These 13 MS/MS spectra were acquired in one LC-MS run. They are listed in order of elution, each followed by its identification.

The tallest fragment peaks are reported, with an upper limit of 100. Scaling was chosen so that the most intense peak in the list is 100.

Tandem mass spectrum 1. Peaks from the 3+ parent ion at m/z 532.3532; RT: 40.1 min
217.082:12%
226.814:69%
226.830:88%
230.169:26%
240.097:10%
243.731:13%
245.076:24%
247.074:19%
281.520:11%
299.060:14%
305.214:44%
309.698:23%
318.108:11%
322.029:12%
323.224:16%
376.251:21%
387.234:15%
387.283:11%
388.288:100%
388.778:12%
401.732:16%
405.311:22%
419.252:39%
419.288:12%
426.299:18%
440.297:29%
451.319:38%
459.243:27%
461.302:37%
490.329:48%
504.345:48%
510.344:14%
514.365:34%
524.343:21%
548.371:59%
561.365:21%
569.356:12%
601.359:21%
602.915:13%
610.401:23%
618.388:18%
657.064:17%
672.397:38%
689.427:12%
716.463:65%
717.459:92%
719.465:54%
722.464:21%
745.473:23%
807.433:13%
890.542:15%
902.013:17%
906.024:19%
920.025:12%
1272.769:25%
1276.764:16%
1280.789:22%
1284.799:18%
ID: [TMTpro]-AAK[TMTpro]PAPK[TMTpro], good
PTMs: a TMTpro tag on the N-terminus, a TMTpro tag on K3 and a TMTpro tag on K7; Monoisotopic mass: 1594.0388 Da; Intensity explained: 19%
Peak assignments:
305.214  intact tag
376.251  b1
419.288  a2
440.297  b3++
451.319  y1
524.343  b5++
548.371  y2
610.401  y6++
716.463  y4

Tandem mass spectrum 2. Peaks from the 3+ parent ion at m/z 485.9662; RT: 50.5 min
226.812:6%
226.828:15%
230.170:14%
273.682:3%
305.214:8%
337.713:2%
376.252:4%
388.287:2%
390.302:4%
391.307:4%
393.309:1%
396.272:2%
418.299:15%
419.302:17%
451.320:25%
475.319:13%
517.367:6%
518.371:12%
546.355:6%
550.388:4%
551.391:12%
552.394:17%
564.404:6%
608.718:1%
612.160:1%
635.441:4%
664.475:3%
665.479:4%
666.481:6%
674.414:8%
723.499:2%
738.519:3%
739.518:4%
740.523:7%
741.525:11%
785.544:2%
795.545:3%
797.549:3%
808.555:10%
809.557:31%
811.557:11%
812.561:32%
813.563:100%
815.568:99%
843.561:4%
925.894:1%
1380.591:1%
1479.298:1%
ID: [TMTpro]-AVAQM[Oxidation]ALK[TMTpro], good
PTMs: a TMTpro tag on the N-terminus, oxidation on M5 and a TMTpro tag on K8; Monoisotopic mass: 1454.8776 Da; Intensity explained: 14%
Peak assignments:
305.214  intact tag
376.252  b1
451.320  y1
475.319  b2
546.355  b3
564.404  y2
635.441  y3
674.414  b4

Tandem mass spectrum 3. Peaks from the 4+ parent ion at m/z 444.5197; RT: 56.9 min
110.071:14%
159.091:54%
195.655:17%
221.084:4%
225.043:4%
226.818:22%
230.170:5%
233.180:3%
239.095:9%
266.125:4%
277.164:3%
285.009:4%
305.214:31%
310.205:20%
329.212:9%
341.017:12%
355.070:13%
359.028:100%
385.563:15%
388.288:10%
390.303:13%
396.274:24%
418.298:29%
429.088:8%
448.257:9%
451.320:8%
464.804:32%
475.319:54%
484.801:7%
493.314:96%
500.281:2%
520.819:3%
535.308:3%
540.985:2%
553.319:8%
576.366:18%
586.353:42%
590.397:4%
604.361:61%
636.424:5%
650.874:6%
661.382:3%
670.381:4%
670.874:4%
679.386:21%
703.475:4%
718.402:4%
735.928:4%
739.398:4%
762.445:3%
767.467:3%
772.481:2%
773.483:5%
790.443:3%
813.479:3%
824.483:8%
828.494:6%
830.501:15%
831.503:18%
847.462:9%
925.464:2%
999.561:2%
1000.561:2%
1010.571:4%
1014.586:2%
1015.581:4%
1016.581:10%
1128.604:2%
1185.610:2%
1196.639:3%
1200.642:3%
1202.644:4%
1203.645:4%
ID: [TMTpro]-IGEWGHAIRK[TMTpro], firm
PTMs: a TMTpro tag on the N-terminus and a TMTpro tag on K10; Monoisotopic mass: 1774.0499 Da; Intensity explained: 60%
Peak assignments:
110.071  imm. H
159.091  imm. W
266.125  internal-GHA
305.214  intact tag
310.205  y5+++
329.212  y6+++
390.303  a1
396.274  y4++
418.298  b1
451.320  y1
464.804  y5++
475.319  b2
484.801  y6-NH3++
493.314  y6++
576.366  a3
586.353  y7++
590.397  y2-NH3
604.361  b3
650.874  y8++
670.381  y9-H2O++
670.874  y9-NH3++
679.386  y9++
703.475  y3-NH3
762.445  a4
790.443  b4
847.462  b5

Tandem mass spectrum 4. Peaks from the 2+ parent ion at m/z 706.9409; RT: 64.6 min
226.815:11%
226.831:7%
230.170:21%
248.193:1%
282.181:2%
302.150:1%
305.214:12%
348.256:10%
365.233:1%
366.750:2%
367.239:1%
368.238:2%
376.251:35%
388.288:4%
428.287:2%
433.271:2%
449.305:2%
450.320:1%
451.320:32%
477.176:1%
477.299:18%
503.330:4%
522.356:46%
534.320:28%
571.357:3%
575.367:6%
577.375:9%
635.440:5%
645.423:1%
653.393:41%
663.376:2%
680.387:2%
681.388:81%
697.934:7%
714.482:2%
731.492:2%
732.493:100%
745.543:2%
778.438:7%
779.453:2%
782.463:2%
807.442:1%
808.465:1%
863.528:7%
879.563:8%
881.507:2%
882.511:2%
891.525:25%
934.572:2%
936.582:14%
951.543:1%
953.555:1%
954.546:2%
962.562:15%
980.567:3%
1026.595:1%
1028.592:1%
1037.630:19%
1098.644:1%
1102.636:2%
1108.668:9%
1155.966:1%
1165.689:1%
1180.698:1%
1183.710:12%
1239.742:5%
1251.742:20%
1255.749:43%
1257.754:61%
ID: [TMTpro]-ATGFPIAK[TMTpro], firm
PTMs: a TMTpro tag on the N-terminus and a TMTpro tag on K8; Monoisotopic mass: 1411.8684 Da; Intensity explained: 67%
Peak assignments:
282.181  internal-PIA
302.150  internal-GFP
305.214  intact tag
348.256  a1
366.750  y4++
376.251  b1
449.305  a2
451.320  y1
477.299  b2
522.356  y2
534.320  b3
635.440  y3
653.393  a4
663.376  b4-H2O
681.388  b4
697.934  precursor-H2O++
714.482  y4-H2O
732.493  y4
778.438  b5
863.528  a6
879.563  y5
891.525  b6
934.572  a7
936.582  y6
962.562  b7
1037.630  y7

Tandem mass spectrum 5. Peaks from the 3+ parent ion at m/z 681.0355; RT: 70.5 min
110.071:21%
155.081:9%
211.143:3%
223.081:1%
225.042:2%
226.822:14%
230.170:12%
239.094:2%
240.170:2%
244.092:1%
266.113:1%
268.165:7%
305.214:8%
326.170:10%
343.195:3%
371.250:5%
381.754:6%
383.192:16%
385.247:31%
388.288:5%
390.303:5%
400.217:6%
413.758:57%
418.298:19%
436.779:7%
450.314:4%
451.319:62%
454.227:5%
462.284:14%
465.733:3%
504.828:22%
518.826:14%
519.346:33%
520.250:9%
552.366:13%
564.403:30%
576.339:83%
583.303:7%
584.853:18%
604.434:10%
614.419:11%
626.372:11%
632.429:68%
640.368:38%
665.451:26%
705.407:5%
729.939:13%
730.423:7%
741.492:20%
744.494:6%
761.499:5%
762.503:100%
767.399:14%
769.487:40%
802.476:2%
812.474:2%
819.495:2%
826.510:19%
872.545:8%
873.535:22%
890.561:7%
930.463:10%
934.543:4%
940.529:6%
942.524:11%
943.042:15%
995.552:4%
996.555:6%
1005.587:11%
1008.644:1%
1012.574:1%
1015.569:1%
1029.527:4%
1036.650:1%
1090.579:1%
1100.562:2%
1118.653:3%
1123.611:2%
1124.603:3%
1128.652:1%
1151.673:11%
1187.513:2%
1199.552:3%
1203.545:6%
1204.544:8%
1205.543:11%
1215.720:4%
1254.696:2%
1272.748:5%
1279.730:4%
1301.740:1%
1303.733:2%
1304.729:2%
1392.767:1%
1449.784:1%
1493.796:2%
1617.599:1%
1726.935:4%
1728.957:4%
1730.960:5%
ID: [TMTpro]-FSNNYVAEM[Oxidation]LTK[TMTpro], good
PTMs: a TMTpro tag on the N-terminus, oxidation on M9 and a TMTpro tag on K12; Monoisotopic mass: 2040.0847 Da; Intensity explained: 12%
Peak assignments:
305.214  intact tag
451.319  y1
552.366  y2
665.451  y3
767.399  b4
930.463  b5
1012.574  y6
1029.527  b6
1100.562  b7

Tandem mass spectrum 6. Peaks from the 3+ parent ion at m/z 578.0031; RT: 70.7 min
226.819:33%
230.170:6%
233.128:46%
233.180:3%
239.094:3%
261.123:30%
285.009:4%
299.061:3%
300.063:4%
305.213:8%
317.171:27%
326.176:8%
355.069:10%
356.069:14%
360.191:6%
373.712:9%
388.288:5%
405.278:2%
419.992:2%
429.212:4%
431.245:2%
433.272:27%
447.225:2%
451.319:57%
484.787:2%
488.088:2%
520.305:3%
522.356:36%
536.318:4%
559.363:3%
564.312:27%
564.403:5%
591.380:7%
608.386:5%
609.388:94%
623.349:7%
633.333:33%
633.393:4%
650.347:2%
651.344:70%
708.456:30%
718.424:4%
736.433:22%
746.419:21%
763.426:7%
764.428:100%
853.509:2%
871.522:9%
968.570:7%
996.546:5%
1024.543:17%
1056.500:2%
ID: [TMTpro]-QMSLPYVSAK[TMTpro], firm
PTMs: a TMTpro tag on the N-terminus and a TMTpro tag on K10; Monoisotopic mass: 1730.9886 Da; Intensity explained: 79%
Peak assignments:
233.128  internal-PY-CO
261.123  internal-PY
305.213  intact tag
360.191  internal-PYV
405.278  a1
433.272  b1
447.225  internal-PYVS
451.319  y1
484.787  y6++
522.356  y2
536.318  a2
564.312  b2
591.380  y3-H2O
609.388  y3
623.349  a3
633.333  b3-H2O
651.344  b3
708.456  y4
736.433  a4
746.419  b4-H2O
764.428  b4
853.509  y5-H2O
871.522  y5
968.570  y6
996.546  a6
1024.543  b6

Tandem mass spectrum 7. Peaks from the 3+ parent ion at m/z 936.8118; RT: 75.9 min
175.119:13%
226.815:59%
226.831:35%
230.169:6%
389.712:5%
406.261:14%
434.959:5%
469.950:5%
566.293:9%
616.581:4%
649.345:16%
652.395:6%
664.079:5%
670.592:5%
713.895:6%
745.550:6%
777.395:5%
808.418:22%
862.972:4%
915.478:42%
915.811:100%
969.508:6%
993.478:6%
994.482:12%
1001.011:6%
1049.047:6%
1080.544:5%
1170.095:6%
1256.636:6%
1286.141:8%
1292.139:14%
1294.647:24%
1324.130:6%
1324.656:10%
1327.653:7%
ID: [TMTpro]-TAGDGASEEM[Oxidation]LK[TMTpro]ADIEYLDR, good
PTMs: a TMTpro tag on the N-terminus, oxidation on M10 and a TMTpro tag on K12; Monoisotopic mass: 2807.4144 Da; Intensity explained: 51%
Peak assignments:
175.119  y1
406.261  b1
566.293  y4
649.345  b4
713.895  y9++
808.418  y6
915.478  precursor-CH4SO+++
915.811  precursor-CH4SO+++ 13C
993.478  b8
994.482  y8
1001.011  b14++
1080.544  y16++

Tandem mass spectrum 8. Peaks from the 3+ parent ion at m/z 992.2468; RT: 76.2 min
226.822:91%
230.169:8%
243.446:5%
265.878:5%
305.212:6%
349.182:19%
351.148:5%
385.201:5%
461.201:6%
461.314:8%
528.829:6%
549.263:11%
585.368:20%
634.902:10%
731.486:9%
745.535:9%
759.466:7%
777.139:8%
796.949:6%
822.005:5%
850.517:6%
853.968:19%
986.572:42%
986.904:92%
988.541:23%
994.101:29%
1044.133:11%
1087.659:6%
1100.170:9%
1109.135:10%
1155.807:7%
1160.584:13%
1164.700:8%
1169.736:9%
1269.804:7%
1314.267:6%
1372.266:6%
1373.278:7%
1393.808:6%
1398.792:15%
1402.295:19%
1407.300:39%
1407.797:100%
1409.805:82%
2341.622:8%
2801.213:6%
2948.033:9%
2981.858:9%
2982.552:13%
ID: [TMTpro]-RANIPSILVNK[TMTpro]GDVIQVAESSR, firm
PTMs: a TMTpro tag on the N-terminus and a TMTpro tag on K11; Monoisotopic mass: 2973.7220 Da; Intensity explained: 38%
Peak assignments:
305.212  intact tag
349.182  y3
461.201  y4-NH3
461.314  b1
528.829  b7++
549.263  y5
585.368  b8++
634.902  b9++
796.949  y12++
853.968  y13++
986.572  precursor-NH3+++
986.904  precursor-NH3+++ 13C
988.541  y9
994.101  b13++
1100.170  b15++
1160.584  y11
1169.736  b8

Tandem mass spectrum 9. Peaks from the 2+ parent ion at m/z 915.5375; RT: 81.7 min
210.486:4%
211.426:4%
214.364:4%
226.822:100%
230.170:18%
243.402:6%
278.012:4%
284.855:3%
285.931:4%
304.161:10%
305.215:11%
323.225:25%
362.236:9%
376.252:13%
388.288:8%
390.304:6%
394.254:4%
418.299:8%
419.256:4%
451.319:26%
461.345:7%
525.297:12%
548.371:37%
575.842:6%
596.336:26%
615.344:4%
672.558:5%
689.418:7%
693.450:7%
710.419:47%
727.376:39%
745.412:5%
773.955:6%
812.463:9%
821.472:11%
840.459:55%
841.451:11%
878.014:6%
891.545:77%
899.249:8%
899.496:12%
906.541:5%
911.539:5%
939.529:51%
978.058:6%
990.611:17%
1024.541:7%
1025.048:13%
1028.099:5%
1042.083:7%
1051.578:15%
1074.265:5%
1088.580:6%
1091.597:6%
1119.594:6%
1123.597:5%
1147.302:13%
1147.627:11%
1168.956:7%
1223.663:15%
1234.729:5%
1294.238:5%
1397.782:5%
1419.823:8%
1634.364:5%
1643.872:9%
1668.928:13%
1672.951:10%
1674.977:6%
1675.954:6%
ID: [TMTpro]-GYAMIVPTLEK[TMTpro], firm
PTMs: a TMTpro tag on the N-terminus and a TMTpro tag on K11; Monoisotopic mass: 1829.0618 Da; Intensity explained: 37%
Peak assignments:
305.215  intact tag
362.236  b1
451.319  y1
525.297  b2
596.336  b3
693.450  y3
727.376  b4
812.463  a5
840.459  b5
891.545  y5
911.539  a6
939.529  b6
990.611  y6
1234.729  y8

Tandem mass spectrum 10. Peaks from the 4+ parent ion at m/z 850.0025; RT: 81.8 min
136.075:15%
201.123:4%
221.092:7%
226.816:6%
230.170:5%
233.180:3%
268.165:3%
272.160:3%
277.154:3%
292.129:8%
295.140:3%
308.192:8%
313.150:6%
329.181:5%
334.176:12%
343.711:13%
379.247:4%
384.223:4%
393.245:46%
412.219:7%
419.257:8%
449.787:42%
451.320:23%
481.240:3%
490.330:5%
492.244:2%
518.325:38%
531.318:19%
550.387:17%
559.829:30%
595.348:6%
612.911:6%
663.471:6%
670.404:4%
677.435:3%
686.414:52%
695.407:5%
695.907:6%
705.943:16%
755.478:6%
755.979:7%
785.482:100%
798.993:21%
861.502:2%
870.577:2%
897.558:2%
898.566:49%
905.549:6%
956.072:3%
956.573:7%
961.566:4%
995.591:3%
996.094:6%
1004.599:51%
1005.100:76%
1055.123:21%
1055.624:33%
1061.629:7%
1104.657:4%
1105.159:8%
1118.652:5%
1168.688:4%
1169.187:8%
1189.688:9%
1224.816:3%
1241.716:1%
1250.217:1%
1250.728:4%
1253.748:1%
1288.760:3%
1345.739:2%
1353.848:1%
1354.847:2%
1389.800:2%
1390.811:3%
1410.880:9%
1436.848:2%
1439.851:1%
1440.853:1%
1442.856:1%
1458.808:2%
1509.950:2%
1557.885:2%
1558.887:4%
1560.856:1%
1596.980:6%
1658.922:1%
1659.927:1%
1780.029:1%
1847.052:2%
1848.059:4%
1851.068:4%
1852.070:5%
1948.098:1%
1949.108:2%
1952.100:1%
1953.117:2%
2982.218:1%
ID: [TMTpro]-NVPAVIYGAVTPTNVSVGEK[TMTpro]EIVK[TMTpro], firm
PTMs: a TMTpro tag on the N-terminus, a TMTpro tag on K20 and a TMTpro tag on K24; Monoisotopic mass: 3395.9850 Da; Intensity explained: 73%
Peak assignments:
136.075  imm. Y
201.123  internal-VT
221.092  internal-YG
268.165  internal-VPA
272.160  internal-AVT
277.154  internal-IY
292.129  internal-YGA
295.140  internal-PTN-H2O
313.150  internal-PTN
329.181  internal-GAVT
334.176  internal-IYG
412.219  internal-PTNV
419.257  b1
451.320  y1
490.330  a2
518.325  b2
550.387  y2
612.911  y5++
663.471  y3
677.435  y6++
686.414  b4
705.943  y7++
755.478  y8++
755.979  y8++ 13C
785.482  b5
798.993  y9++
870.577  a6
898.566  b6
905.549  y11++
956.072  y12++
995.591  y13-H2O++
996.094  y13-NH3++
1004.599  y13++
1005.100  y13++ 13C
1055.123  y14++
1055.624  y14++ 13C
1061.629  b7
1104.657  y15++
1105.159  y15++ 13C
1118.652  b8
1168.688  y17++
1169.187  y17++ 13C
1189.688  b9
1224.816  y5
1250.217  y18++
1250.728  y18++ 13C
1288.760  b10
1353.848  y6
1354.847  y6 13C
1389.800  b11
1390.811  b11 13C
1410.880  y7
1509.950  y8
1596.980  y9

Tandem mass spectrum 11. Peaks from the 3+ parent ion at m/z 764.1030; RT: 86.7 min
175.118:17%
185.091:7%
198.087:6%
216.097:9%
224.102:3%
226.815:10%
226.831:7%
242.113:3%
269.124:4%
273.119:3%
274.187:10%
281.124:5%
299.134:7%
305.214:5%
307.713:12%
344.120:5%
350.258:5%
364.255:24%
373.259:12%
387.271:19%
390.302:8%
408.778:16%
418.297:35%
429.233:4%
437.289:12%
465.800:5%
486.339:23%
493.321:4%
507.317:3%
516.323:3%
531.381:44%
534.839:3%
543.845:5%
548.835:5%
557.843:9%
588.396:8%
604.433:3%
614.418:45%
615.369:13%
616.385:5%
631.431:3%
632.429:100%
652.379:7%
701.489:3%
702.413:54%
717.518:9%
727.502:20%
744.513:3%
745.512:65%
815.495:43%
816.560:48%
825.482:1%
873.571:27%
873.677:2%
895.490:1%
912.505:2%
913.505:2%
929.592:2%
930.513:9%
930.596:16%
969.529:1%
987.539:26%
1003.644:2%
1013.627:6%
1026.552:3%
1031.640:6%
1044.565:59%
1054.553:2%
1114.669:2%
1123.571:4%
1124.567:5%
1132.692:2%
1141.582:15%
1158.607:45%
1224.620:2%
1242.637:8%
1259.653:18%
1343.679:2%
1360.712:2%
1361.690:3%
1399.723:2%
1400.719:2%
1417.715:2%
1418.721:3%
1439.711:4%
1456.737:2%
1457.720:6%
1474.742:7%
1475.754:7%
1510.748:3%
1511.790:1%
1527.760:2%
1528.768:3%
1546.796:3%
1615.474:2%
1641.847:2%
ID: [TMTpro]-LLTLAGGTTNGGDLSEVLVR, good / [TMTpro]-LITLAGGTTNGGDLSEVIVR, speculative
PTMs: a TMTpro tag on the N-terminus; Monoisotopic mass: 2289.2865 Da; Intensity explained: 73%
Peak assignments (first sequence):
175.118  y1
198.087  internal-TN-H2O
216.097  internal-TN
273.119  internal-TNG
274.187  y2
305.214  intact tag
344.120  internal-NGGD
387.271  y3
390.302  a1
418.297  b1
429.233  internal-LSEV
486.339  y4
531.381  b2
604.433  a3
614.418  b3-H2O
632.429  b3
702.413  y6
717.518  a4
727.502  b4-H2O
745.512  b4
815.495  y7
873.571  b6
912.505  y8-H2O
913.505  y8-NH3
930.596  b7
969.529  y9-H2O
987.539  y9
1003.644  a8
1013.627  b8-H2O
1026.552  y10-H2O
1031.640  b8
1044.565  y10
1114.669  b9-H2O
1132.692  b9
1141.582  y11-NH3
1158.607  y11
1242.637  y12-NH3
1259.653  y12
1343.679  y13-NH3
1360.712  y13
1399.723  y14-H2O
1400.719  y14-H2O 13C
1417.715  y14
1418.721  y14 13C
1456.737  y15-H2O
1457.720  y15-NH3
1474.742  y15
1475.754  y15 13C
1527.760  y16-H2O
1528.768  y16-NH3
1641.847  y17-NH3

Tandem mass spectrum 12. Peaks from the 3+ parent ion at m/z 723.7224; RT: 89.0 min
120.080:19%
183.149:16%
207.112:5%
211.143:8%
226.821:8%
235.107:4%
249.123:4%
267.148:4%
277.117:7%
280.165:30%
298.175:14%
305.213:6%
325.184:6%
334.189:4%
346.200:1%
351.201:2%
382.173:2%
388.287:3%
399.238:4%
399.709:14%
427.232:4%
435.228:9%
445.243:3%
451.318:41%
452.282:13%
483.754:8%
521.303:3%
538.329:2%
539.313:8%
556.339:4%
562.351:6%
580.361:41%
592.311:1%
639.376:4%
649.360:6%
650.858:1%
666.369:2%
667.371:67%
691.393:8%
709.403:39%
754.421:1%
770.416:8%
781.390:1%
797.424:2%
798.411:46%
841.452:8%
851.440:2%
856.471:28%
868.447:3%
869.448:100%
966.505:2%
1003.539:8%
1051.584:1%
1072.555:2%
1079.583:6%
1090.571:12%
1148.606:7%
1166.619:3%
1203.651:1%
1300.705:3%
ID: [TMTpro]-FSQMAPISFFEEK[TMTpro], firm
PTMs: a TMTpro tag on the N-terminus and a TMTpro tag on K13; Monoisotopic mass: 2168.1473 Da; Intensity explained: 88%
Peak assignments:
120.080  imm. F
183.149  internal-PI-CO
207.112  internal-SF-CO
211.143  internal-PI
235.107  internal-SF
249.123  internal-FE-CO
277.117  internal-FE
280.165  internal-PIS-H2O
298.175  internal-PIS
305.213  intact tag
346.200  y3-H2O++
382.173  internal-SFF
445.243  internal-PISF
451.318  y1
452.282  b1
521.303  b2-H2O
539.313  b2
562.351  y2-H2O
580.361  y2
592.311  internal-PISFF
639.376  a3
649.360  b3-H2O
650.858  y8++
667.371  b3
691.393  y3-H2O
709.403  y3
770.416  a4
781.390  b4-NH3
798.411  b4
841.452  a5
851.440  b5-H2O
856.471  y4
869.448  b5
966.505  b6
1003.539  y5
1051.584  a7
1072.555  y6-H2O
1079.583  b7
1090.571  y6
1148.606  b8-H2O
1166.619  b8
1203.651  y7
1300.705  y8

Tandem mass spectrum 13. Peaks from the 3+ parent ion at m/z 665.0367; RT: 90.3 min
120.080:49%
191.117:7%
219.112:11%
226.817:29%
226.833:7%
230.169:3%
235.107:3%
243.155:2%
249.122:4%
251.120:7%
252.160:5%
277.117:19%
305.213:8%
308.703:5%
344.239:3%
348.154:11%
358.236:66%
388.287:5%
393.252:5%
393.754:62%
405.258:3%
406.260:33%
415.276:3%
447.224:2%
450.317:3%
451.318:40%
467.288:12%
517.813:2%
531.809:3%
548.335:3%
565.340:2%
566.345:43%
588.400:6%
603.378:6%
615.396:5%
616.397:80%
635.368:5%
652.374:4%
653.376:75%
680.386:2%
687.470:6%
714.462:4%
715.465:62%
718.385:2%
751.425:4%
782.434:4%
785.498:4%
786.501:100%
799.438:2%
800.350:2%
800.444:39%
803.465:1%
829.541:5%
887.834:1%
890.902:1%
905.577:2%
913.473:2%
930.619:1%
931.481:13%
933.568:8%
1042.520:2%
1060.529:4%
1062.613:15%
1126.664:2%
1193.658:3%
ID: [TMTpro]-TPLVAFEMFSDK[TMTpro], firm
PTMs: a TMTpro tag on the N-terminus and a TMTpro tag on K12; Monoisotopic mass: 1992.0887 Da; Intensity explained: 71%
Peak assignments:
120.080  imm. F
191.117  internal-AF-CO
219.112  internal-AF
235.107  internal-FS
249.122  internal-FE-CO
277.117  internal-FE
305.213  intact tag
348.154  internal-AFE
406.260  b1
447.224  internal-VAFE
451.318  y1
548.335  y2-H2O
566.345  y2
588.400  a3
616.397  b3
635.368  y3-H2O
653.376  y3
687.470  a4
715.465  b4
782.434  y4-H2O
786.501  b5
800.444  y4
905.577  a6
913.473  y5-H2O
931.481  y5
933.568  b6
1042.520  y6-H2O
1060.529  y6
1062.613  b7
1193.658  b8
Probably mixed in: [TMTpro]-NLALLLDSVANDK[TMTpro], charge 3, m/z 665.40; its peaks: b3 603.378, y3 680.386, y4 751.425, b5 829.541

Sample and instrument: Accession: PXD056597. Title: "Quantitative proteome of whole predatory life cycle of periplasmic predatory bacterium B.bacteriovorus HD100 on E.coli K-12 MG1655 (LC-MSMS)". organism=Bdellovibrio bacteriovorus HD100. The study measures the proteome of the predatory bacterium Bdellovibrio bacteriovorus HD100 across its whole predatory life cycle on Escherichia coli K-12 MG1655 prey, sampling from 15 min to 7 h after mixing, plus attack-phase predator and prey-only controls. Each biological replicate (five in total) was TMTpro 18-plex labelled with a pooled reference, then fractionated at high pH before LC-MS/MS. Recorded for this sample: strain: HD100 and K-12 MG1655; material: cell pellet; genotype: wild type; medium: Ca/HEPES buffer. Protease: trypsin. Run on Orbitrap Fusion Lumos.